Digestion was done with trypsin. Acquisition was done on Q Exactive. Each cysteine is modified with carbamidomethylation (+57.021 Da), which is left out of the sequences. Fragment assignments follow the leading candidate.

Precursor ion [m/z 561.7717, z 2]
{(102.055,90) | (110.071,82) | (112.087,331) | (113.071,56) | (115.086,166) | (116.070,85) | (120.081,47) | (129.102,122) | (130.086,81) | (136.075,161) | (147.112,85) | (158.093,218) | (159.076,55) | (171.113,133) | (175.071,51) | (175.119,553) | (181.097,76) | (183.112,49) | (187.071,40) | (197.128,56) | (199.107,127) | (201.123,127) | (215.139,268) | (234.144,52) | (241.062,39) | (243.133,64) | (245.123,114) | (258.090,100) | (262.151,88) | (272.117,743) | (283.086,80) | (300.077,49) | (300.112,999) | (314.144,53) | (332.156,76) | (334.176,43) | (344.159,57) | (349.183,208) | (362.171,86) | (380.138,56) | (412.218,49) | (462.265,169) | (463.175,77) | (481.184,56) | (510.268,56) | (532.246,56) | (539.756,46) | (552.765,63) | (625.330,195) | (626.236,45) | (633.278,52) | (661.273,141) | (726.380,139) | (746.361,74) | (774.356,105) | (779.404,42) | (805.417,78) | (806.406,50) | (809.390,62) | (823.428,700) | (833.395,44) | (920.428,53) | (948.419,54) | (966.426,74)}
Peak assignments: 175.119 -> y1; 112.087 -> imm(R-NH3); 158.093 -> y1-NH3; 349.183 -> y3; 462.265 -> y4; 661.273 -> b7; 245.123 -> y2-NH3; 774.356 -> b8; 102.055 -> imm(E); 262.151 -> y2; 332.156 -> y3-NH3; 746.361 -> a8; 552.765 -> parent-H2O++; 532.246 -> b6; 948.419 -> b10; 920.428 -> a10; 633.278 -> a7
Candidate: KGGDSSEISSR [98%]
Mods: none
Elemental formula: C43H75N15O20
Theoretical neutral mass: 1121.5313 Da
Error: -2.2 ppm
Explained intensity: 29%
Neutral mass: 1121.529 Da
Stretches of unproven order: K1-S6